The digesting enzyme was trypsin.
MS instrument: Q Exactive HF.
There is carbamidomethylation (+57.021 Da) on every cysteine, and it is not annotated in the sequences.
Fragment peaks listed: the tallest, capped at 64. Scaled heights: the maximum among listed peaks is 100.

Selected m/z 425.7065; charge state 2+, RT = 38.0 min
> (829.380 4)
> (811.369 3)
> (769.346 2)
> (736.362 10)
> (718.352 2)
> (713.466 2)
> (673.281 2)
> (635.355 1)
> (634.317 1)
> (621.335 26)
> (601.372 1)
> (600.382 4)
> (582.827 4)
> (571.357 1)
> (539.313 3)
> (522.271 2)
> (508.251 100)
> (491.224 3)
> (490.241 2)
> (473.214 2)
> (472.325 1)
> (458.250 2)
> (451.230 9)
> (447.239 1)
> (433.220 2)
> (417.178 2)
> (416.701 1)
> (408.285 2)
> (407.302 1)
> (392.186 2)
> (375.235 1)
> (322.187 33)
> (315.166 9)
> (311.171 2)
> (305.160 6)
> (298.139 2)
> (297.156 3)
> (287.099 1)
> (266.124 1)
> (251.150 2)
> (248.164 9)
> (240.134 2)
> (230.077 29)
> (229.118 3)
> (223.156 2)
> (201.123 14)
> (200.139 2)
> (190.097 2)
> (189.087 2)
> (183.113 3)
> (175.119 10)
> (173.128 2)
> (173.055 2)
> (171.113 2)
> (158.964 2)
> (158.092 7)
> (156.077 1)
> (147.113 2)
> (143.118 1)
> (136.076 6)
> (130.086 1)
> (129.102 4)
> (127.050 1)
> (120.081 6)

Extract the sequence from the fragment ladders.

For precursor m/z 425.7065 and charge 2+: neutral mass 849.398 Da.

Reading the y ions from the C-terminus, with water plus a proton (19.018) as the start:
y1 175.119: +156.101 = R
y2 322.187: +147.068 = F
y3 451.230: +129.043 = E
y4 508.251: +57.021 = G
y5 621.335: +113.084 = L/I
y6 736.362: +115.027 = D
Step from the last y ion to MH+: 114.04 = perhaps N, or G + G

Together the steps give {114.04}DLGEFR, with each open stretch written as its mass. L = Leu or Ile.

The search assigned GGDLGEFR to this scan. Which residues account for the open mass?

- GG: calculated 114.043, observed 114.04
Total: 849.398 Da calculated, 849.398 Da from the precursor.

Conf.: 99%
Fragment ions: 120.081 [F immonium], 143.118 [internal LG-CO], 158.092 [y1-NH3], 171.113 [internal LG], 173.055 [internal GD], 175.119 [y1], 201.123 [internal DL-CO], 229.118 [internal DL], 230.077 [b3], 305.160 [y2-NH3], 311.171 [y5++], 322.187 [y2], 416.701 [prec-H2O++], 433.220 [y3-H2O], 451.230 [y3], 490.241 [y4-H2O], 491.224 [y4-NH3], 508.251 [y4], 621.335 [y5], 718.352 [y6-H2O], 736.362 [y6]